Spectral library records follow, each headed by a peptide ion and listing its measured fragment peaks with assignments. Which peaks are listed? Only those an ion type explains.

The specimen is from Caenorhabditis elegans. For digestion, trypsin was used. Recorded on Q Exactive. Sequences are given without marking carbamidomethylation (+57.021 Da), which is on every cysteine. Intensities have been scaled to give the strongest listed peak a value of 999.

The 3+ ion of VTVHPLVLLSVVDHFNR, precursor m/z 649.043
183.149 384 int. PL-CO
201.123 192 b(2)
211.144 537 int. PL
237.134 179 int. VH
287.148 257 y(4)++
310.212 328 int. PLV
394.194 168 y(6)++
409.253 314 a(4)
423.295 201 int. PLVL
436.228 186 y(3)
437.250 369 b(4)
443.732 136 y(7)++
487.246 129 y(8)++
521.323 147 b(10)-H2O++
536.380 76 int. PLVLL
543.787 158 y(9)++
549.312 285 y(14)+++
573.291 999 y(4)
600.329 131 y(10)++
643.028 64 prec-H2O+++
647.383 129 b(6)
688.315 677 y(5)
746.453 423 b(7)
754.933 461 y(13)++
787.383 652 y(6)
859.541 401 b(8)
864.479 68 y(15)-NH3++
886.461 195 y(7)
973.480 739 y(8)
1041.644 169 b(10)-H2O
1042.646 184 b(10)-H2O isotope
1059.641 134 b(10)
1086.570 326 y(9)
1199.643 197 y(10)
Confidence: very high

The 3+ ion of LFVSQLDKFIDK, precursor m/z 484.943
101.071 156 immonium Q
120.081 999 immonium F
129.102 250 y(1)-H2O
147.113 192 y(1)
216.098 164 int. SQ
219.149 282 int. FV-CO
233.165 655 a(2)
247.143 83 int. FV
261.160 226 b(2)
329.180 24 int. SQL
357.213 27 y(3)-H2O
375.220 85 y(3)
495.271 87 y(8)-NH3++
504.281 102 y(4)-H2O
547.297 313 y(9)++
596.833 326 y(10)++
650.383 97 y(5)
670.361 88 y(11)++
670.864 93 y(11)++ isotope
765.414 116 y(6)
878.497 166 y(7)
1006.553 24 y(8)
1093.598 153 y(9)
Confidence: very high